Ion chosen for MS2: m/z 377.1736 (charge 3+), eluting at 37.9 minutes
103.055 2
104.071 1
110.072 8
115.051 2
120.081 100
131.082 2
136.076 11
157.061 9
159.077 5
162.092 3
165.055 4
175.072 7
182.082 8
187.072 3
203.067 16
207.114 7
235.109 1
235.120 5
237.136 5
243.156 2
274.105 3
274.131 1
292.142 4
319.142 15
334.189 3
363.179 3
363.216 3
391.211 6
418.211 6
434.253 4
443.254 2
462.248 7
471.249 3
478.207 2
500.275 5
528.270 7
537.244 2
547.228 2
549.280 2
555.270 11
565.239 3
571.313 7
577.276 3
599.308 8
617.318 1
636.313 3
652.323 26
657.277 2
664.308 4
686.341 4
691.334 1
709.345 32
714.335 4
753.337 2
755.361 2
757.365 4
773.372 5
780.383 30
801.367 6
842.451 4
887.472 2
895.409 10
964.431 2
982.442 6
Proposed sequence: FSDAGPHVHY
P(correct): 0.99
Other possibilities: n/a
PTMs: none | Monoisotopic mass: 1128.4989 Da | Matched intensity: 73% | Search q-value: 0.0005 | Species: Homo sapiens | Neutral mass: 1128.499 Da | Residues the ladder does not order: none
Interpreted peaks:
y1+: 182.082
y2+: 319.142
y3+: 418.211
y4+: 555.270
y5+: 652.323
y6+: 709.345
y7+: 780.383
y8+: 895.409
y9+: 982.442
b2+: 235.109
y9-H2O+: 964.431
a2+: 207.114
internal DA-CO: 159.077
internal SD-CO: 175.072
internal DA: 187.072
internal SD: 203.067
internal PH: 235.120
internal HV: 237.136
internal SDA: 274.105
internal GPH: 292.142
internal PHV: 334.189
internal AGPH: 363.179
internal GPHV: 391.211
internal PHVH: 471.249
H immonium: 110.072
F immonium: 120.081
Y immonium: 136.076

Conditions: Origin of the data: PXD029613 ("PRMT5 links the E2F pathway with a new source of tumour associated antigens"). Source species: Homo sapiens. Sample details: strain: HCT116; material: colon cancer cells. These are peptides measured without any protease digest. MS used: Orbitrap Fusion Lumos.